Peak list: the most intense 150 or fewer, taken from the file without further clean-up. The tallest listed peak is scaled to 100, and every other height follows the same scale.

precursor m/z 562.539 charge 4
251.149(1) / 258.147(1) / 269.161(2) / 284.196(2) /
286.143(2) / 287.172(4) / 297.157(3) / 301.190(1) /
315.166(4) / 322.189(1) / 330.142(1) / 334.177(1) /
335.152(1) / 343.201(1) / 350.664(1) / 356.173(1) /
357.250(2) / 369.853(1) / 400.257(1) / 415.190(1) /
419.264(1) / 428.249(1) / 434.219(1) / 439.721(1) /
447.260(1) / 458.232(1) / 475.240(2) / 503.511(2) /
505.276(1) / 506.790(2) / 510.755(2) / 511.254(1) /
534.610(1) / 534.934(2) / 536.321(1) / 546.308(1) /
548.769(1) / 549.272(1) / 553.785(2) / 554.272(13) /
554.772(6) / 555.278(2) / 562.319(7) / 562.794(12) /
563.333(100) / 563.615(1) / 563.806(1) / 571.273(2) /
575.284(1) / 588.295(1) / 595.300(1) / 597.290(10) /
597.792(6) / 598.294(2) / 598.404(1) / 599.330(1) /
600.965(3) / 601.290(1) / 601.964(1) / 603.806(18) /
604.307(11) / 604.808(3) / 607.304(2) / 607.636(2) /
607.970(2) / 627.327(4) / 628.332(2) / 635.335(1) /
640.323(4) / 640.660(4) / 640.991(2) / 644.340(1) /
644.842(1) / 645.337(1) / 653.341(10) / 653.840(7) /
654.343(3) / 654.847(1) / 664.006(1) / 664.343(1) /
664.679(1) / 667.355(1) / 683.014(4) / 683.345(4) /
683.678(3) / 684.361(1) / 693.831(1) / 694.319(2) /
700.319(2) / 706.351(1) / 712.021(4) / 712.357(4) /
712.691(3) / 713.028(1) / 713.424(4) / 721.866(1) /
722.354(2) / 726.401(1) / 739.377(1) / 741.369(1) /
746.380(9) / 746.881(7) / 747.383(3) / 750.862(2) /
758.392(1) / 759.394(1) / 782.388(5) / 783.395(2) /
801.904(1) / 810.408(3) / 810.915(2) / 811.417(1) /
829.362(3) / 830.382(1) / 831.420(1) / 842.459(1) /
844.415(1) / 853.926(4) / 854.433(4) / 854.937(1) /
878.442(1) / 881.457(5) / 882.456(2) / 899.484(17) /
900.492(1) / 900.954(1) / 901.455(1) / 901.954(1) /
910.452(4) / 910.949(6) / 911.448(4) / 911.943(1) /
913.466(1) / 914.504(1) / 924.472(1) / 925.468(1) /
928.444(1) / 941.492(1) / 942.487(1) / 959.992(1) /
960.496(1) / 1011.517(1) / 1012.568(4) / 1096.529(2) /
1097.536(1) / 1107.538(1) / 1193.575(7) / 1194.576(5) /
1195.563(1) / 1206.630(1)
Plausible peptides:
1. ISGAVGTFAHLPPAVEEHVC(cam)R - secure, 99%
Modifications: carbamidomethylation on C20
Elemental formula: C99H155N29O29S
Calculated monoisotopic mass: 2246.1266 Da
Matched intensity: 25%
Bond coverage: 17 of 20
Species: Myxococcus xanthus
Residues the ladder does not order: F8-A9, P13-A14, C20-R21
Assignments: 335.152 (y2); 434.219 (y3); 571.273 (y4); 286.143 (y4²⁺); 700.319 (y5); 350.664 (y5²⁺); 829.362 (y6); 415.190 (y6²⁺); 928.444 (y7); 1096.529 (y9); 548.769 (y9²⁺); 1193.575 (y10); 597.290 (y10²⁺); 722.354 (y12²⁺); 831.420 (y14²⁺); 588.295 (y15³⁺); 910.452 (y16²⁺); 607.304 (y16³⁺); 959.992 (y17²⁺); 640.323 (y17³⁺); 664.006 (y18³⁺); 683.014 (y19³⁺); 712.021 (y20³⁺); 258.147 (b3); 428.249 (b5); 941.492 (b10); 400.257 (a5); 315.166 (SGAV internal); 322.189 (AHL internal); 356.173 (FAH internal); 549.272 (y9²⁺ iso1); 597.792 (y10²⁺ iso1); 598.294 (y10²⁺ iso2); 607.636 (y16³⁺ iso1); 607.970 (y16³⁺ iso2); 640.660 (y17³⁺ iso1); 640.991 (y17³⁺ iso2); 664.343 (y18³⁺ iso1); 664.679 (y18³⁺ iso2); 683.345 (y19³⁺ iso1); 683.678 (y19³⁺ iso2); 712.357 (y20³⁺ iso1); 712.691 (y20³⁺ iso2); 713.028 (y20³⁺ iso3); 910.949 (y16²⁺ iso1); 911.448 (y16²⁺ iso2); 911.943 (y16²⁺ iso3); 960.496 (y17²⁺ iso1); 1097.536 (y9 iso1); 1194.576 (y10 iso1)

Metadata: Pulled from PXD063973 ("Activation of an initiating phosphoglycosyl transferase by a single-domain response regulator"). The sample comes from Myxococcus xanthus DK 1622. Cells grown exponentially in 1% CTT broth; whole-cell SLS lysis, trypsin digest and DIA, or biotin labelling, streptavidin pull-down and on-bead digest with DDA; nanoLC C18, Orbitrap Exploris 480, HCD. Conditions of this sample: strain: DK1622 background; material: cells. Digested with trypsin. Instrument: Orbitrap Exploris 480; fragmentation: HCD.